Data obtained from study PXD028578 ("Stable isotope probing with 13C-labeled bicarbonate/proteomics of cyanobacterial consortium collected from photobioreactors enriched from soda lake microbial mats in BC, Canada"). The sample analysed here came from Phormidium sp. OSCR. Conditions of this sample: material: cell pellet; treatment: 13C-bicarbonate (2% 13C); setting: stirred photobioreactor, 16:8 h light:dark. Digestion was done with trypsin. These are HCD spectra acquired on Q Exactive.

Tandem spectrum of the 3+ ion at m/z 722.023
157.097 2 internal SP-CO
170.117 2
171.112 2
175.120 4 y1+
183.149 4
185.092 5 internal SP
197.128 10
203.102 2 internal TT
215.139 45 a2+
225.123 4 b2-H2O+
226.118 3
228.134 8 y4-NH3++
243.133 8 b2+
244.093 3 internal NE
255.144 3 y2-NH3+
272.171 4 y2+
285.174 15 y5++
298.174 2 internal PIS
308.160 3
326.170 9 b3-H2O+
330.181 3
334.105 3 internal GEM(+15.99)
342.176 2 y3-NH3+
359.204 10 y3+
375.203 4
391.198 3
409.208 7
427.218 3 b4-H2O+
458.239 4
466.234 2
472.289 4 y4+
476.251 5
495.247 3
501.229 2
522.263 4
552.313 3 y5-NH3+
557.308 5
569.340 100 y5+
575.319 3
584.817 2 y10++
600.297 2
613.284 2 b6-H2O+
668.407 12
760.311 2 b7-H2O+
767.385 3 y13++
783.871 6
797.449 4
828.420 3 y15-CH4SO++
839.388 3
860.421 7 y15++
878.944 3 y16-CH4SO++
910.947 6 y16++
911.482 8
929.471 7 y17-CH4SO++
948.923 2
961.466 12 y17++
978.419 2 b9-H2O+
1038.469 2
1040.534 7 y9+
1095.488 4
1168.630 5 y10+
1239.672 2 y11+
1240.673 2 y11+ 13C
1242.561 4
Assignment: EITTGEM(+15.99)FAKDNEIPISPR
Estimated probability: 0.99
Calculated monoisotopic mass: 2163.0518 Da
Share of listed intensity explained: 72%
Observed mass: 2163.047 Da